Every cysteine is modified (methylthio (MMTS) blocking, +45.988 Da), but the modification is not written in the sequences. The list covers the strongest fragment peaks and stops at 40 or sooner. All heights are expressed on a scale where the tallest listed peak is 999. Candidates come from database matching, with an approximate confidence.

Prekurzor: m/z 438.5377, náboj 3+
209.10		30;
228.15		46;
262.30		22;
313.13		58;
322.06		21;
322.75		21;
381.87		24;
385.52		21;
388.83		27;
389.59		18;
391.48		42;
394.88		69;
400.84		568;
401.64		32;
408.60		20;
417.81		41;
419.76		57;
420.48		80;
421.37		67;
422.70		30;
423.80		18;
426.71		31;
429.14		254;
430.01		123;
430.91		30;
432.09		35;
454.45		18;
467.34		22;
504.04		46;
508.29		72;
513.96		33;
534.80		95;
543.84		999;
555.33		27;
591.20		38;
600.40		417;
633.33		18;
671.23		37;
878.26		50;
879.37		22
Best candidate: GGIAHPPETACSK
Probability correct: 0.99
Chemical formula: C54H88N16O18S2
Bonds covered: 5 of 12
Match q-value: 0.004
Precursor neutral mass: 1312.591 Da
Residues the ladder does not order: P6-E8, T9-K13
Peaks accounted for:
- y10++, 543.84
- y11+++, 400.84
- y11++, 600.40
- y10-H2O++, 534.80
- y9++, 508.29
- y8+, 878.26
- b3+, 228.15
- y5+, 555.33
- y8+ iso1, 879.37

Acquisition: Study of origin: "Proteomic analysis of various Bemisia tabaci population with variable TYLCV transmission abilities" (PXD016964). The sample was obtained from Bemisia tabaci. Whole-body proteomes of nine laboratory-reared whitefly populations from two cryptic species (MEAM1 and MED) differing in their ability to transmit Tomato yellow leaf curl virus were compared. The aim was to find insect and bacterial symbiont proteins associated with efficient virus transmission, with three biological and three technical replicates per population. Conditions of this sample: material: whole adult insects; medium: cotton seedlings. Proteolysis was carried out with trypsin. Instrument used: LTQ Orbitrap Velos. Fragment m/z values are accurate only to about 0.5.